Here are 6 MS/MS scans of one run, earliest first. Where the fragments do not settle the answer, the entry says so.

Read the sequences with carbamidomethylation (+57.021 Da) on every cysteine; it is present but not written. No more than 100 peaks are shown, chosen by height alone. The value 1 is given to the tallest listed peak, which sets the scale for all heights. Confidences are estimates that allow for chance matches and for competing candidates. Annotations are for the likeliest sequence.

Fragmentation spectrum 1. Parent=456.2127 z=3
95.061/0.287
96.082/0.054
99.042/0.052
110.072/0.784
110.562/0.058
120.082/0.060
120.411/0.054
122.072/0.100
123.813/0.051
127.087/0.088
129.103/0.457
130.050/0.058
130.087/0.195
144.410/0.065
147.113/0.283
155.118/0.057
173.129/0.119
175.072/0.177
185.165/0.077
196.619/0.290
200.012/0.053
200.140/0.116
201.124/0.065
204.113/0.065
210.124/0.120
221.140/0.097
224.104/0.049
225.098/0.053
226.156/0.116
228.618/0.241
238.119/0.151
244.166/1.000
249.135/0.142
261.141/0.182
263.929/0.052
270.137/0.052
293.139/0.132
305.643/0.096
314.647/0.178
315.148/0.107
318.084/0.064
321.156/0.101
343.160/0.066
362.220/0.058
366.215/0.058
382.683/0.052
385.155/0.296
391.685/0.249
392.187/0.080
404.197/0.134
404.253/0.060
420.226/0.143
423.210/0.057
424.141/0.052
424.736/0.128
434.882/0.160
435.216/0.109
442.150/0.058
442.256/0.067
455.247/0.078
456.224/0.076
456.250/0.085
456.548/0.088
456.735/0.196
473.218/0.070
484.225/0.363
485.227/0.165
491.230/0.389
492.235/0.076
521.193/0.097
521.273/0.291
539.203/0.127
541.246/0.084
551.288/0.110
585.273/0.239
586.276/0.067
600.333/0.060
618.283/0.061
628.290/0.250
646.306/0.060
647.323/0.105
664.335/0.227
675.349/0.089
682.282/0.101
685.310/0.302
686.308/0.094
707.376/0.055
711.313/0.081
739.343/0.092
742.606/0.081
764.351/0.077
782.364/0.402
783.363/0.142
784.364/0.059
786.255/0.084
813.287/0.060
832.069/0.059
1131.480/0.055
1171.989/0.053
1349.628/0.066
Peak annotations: none
Peptide: unassigned
Precursor neutral mass: 1365.616 Da

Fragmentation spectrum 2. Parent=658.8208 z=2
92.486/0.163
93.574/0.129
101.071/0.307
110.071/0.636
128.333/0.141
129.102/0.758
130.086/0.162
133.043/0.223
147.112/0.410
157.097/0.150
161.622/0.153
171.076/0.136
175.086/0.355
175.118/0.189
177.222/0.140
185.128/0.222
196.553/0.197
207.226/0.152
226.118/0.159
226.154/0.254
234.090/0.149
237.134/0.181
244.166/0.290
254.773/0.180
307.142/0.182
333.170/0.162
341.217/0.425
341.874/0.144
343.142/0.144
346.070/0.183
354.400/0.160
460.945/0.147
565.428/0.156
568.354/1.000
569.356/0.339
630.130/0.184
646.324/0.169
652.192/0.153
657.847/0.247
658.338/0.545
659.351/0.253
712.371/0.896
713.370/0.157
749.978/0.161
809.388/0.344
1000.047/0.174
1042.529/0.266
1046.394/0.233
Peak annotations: none
Peptide: no reliable match
Precursor neutral mass: 1315.627 Da

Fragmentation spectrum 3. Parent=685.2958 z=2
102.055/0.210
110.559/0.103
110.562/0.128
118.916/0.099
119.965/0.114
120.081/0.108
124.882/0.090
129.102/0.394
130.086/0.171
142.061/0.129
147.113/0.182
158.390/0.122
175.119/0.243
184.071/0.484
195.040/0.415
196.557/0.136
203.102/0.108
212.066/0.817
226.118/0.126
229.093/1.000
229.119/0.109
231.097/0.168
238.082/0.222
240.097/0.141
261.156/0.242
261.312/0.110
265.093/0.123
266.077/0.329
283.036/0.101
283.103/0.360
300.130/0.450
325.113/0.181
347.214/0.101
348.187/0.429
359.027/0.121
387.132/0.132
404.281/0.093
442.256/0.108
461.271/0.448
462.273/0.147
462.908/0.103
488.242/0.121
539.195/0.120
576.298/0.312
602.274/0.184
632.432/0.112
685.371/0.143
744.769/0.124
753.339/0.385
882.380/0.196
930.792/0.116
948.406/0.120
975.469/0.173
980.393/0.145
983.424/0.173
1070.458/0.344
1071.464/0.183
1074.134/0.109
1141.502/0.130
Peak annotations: none
Peptide: no confident match
Precursor neutral mass: 1368.577 Da

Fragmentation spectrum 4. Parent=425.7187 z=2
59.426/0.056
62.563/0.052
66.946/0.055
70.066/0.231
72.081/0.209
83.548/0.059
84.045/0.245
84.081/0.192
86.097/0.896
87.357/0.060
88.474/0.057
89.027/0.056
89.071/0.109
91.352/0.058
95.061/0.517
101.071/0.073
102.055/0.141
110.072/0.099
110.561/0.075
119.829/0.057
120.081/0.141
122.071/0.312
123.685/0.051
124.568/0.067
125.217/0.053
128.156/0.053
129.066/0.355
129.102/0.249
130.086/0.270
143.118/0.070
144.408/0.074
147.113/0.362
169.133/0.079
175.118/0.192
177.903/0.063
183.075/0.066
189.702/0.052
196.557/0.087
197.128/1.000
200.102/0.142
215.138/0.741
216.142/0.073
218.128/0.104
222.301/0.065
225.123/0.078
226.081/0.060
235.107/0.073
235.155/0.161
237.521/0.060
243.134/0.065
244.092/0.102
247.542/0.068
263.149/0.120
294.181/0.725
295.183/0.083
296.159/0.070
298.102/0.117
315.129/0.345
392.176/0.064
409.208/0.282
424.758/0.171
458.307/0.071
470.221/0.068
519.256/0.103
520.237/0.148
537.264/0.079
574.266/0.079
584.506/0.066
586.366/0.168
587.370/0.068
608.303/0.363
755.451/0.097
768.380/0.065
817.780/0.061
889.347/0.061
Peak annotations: 147.113: y1 +K, 294.181: y2 +F, 409.208: y3 +D, 537.264: y4 +Q, 608.303: y5 +A, 243.134: b2 +EI, 129.102: y1-18, 130.086: y1-17, 519.256: y4-18, 520.237: y4-17, 225.123: b2-18, 296.159: b3-18, 102.055: a1, 215.138: a2, 315.129: internal-AQD, 84.045: imm. E-18, 84.081: imm. K-17, 86.097: imm. L/I, 101.071: imm. Q, 120.081: imm. F, 216.142: a2 isotope, 295.183: y2 isotope
Peptide: EIAQDFK (0.90)
Chemical formula: C38H59N9O13
Theoretical neutral mass: 849.4232 Da
Bonds covered: 5 of 6
Precursor neutral mass: 849.423 Da
Order not fixed by the main ion series: E1-I2

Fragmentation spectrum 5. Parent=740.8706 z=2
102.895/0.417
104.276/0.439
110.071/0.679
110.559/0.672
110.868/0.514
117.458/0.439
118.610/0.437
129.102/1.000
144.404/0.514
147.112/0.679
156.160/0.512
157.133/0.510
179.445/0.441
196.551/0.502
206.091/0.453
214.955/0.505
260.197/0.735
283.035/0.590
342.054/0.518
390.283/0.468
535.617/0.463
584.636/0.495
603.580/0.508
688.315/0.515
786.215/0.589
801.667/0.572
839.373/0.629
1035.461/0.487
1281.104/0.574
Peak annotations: none
Peptide: no peptide assigned
Precursor neutral mass: 1479.727 Da

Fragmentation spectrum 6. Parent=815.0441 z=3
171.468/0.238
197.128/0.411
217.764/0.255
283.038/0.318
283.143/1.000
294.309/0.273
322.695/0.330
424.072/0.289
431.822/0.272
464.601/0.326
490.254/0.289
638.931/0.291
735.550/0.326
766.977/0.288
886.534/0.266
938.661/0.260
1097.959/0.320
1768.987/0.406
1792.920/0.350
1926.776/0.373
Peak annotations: none
Peptide: none found
Precursor neutral mass: 2442.110 Da

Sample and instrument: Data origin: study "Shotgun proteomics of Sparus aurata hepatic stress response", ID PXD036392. Sample: Sparus aurata. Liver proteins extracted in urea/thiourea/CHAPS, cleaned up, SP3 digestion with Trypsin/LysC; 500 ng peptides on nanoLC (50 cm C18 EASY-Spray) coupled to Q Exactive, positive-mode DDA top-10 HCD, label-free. The sample: material: liver; trial: net handling; time: 45 days. The proteins had been digested by trypsin. These spectra were measured on Q Exactive.